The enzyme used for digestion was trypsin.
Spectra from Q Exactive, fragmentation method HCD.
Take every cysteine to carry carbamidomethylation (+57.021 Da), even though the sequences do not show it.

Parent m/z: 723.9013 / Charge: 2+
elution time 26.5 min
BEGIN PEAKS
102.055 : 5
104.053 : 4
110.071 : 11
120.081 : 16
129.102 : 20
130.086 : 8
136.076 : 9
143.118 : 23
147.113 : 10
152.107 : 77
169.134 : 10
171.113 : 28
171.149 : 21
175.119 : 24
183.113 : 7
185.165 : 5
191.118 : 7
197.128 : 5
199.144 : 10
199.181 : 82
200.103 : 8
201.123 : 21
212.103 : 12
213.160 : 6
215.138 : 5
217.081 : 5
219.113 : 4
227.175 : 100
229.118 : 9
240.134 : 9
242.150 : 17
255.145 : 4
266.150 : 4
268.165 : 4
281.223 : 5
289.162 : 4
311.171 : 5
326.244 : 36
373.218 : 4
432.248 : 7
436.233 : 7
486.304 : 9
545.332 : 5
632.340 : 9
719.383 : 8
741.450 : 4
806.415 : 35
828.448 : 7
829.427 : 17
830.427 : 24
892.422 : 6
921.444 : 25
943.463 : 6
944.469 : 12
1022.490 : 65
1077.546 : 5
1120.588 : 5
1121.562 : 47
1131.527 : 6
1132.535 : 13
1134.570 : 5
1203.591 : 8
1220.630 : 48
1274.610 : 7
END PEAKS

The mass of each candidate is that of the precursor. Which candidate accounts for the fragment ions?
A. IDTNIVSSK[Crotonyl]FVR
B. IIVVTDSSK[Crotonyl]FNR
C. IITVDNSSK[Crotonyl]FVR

IIVVTDSSK[Crotonyl]FNR, labeled B. How many b and y ions does each candidate match? 3 for A, 11 for B and 4 for C.

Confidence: 99%
Ions assigned:
175.119  y1
289.162  y2
436.233  y3
719.383  y5
806.415  y6
921.444  y7
1022.490  y8
1121.562  y9
1220.630  y10
227.175  b2
326.244  b3
1203.591  y10-NH3
199.181  a2
171.149  internal-VV-CO
183.113  internal-VT-H2O
185.165  internal-IV-CO
199.144  internal-VV
201.123  internal-VT
213.160  internal-IV
217.081  internal-TD
120.081  immonium F